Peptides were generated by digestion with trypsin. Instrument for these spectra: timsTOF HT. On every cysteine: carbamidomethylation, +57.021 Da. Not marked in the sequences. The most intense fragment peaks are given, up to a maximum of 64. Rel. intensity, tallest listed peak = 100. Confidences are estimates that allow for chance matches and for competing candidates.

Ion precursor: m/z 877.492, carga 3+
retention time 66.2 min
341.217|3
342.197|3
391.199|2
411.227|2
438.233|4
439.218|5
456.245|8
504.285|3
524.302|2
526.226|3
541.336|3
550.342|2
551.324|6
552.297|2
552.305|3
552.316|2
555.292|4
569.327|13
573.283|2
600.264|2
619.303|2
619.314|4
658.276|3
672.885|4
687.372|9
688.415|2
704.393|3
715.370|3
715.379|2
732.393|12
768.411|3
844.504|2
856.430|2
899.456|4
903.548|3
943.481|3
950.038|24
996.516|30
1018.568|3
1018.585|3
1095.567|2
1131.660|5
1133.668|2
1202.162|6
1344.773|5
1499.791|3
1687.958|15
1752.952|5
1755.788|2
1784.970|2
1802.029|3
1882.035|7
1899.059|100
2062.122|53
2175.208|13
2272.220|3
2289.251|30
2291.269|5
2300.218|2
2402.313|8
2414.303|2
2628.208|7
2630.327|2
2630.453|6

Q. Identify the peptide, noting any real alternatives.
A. EVINLYPNPFVNVIN[+0.9840]ITDISKVK - very high

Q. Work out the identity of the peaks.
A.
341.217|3 int(INL)
342.197|3 b3
391.199|2 int(NLY)
411.227|2 n/a
438.233|4 b4-H2O
439.218|5 b4-NH3
456.245|8 b4
504.285|3 int(INLY)
524.302|2 n/a
526.226|3 n/a
541.336|3 a5
550.342|2 n/a
551.324|6 b5-H2O
552.297|2 n/a
552.305|3 b5-NH3
552.316|2 n/a
555.292|4 int(PNPFV)
569.327|13 b5
573.283|2 n/a
600.264|2 n/a
619.303|2 n/a
619.314|4 n/a
658.276|3 n/a
672.885|4 y12++
687.372|9 n/a
688.415|2 n/a
704.393|3 a6
715.370|3 b6-NH3
715.379|2 n/a
732.393|12 b6
768.411|3 n/a
844.504|2 n/a
856.430|2 n/a
899.456|4 n/a
903.548|3 y8
943.481|3 b8
950.038|24 y17++
996.516|30 n/a
1018.568|3 n/a
1018.585|3 y9
1095.567|2 n/a
1131.660|5 y10
1133.668|2 n/a
1202.162|6 n/a
1344.773|5 y12
1499.791|3 b13
1687.958|15 y15
1752.952|5 n/a
1755.788|2 n/a
1784.970|2 y16-NH3
1802.029|3 y16
1882.035|7 y17-NH3
1899.059|100 y17
2062.122|53 y18
2175.208|13 y19
2272.220|3 y20-NH3
2289.251|30 y20
2291.269|5 n/a
2300.218|2 n/a
2402.313|8 y21
2414.303|2 n/a
2628.208|7 n/a
2630.327|2 n/a
2630.453|6 precursor

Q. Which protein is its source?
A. T9SS C-terminal target domain-containing protein (D1632_13480, A0A3M7L7M7), residues 840 to 862.

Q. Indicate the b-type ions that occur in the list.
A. b3, b4, b5, b6, b8 and b13.